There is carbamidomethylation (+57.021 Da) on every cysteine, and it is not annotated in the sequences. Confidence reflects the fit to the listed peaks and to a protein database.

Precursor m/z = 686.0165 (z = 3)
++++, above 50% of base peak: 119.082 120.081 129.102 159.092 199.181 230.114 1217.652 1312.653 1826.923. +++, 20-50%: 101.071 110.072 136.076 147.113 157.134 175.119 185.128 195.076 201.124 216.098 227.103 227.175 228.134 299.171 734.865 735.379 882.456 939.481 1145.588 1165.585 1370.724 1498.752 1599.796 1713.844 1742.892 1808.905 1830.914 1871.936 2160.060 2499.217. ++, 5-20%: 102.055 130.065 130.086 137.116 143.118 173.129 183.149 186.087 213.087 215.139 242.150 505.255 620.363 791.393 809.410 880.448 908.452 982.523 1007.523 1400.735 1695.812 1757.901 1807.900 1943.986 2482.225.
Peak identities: 147.113 y1 +K; 908.452 y7; 1165.585 y10 +GSL; 1312.653 y11 +F; 1498.752 y13 +SV; 1599.796 y14 +T; 1713.844 y15 +N; 1826.923 y16 +L; 230.114 b2 +TQ; 129.102 y1-H2O; 130.086 y1-NH3; 791.393 y14-H2O++; 1808.905 y16-H2O; 213.087 b2-NH3; 101.071 imm Q; 102.055 imm E; 120.081 imm F
Candidate: TQLNTSVFGSLQNFKEDK (90%)
Error: +0.2 ppm; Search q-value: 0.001; Organism: Gallus gallus

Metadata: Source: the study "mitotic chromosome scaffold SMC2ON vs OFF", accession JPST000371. The sample under study is from Gallus gallus. Experimental condition: material: mitotic chromosome scaffold; silac mix: SMC2 on versus SMC2 off. Digest: trypsin. MS used: LTQ Orbitrap Velos.